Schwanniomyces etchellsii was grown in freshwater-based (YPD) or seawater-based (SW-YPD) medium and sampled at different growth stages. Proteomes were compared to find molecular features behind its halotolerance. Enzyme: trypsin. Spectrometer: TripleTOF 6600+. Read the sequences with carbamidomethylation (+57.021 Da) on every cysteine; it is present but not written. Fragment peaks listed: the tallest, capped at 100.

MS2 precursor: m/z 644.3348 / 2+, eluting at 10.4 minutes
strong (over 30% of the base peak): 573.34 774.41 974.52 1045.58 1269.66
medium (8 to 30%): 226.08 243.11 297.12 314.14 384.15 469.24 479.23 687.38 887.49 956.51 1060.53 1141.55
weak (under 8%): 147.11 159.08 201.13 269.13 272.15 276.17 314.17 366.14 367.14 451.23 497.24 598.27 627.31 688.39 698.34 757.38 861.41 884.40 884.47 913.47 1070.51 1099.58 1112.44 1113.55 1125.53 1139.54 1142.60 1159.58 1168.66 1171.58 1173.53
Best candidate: QNASISNPSLTR
Estimated probability: 99%
Modifications: none
Formula: C52H90N18O20
Backbone bonds with an ion: 8 of 11
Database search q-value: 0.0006
Order not shown by the fragments: Q1-N2, P8-L10
Peak identities:
AS internal	159.08
SI internal	201.13
b2-NH3	226.08
b2	243.11
y2	276.17
b3-NH3	297.12
b4-NH3	384.15
b5-NH3	497.24
y5	573.34
y6	687.38
y7-NH3	757.38
y7	774.41
y8	887.49
y9-H2O	956.51
y9	974.52
y10	1045.58
b11	1113.55
y11-NH3	1142.60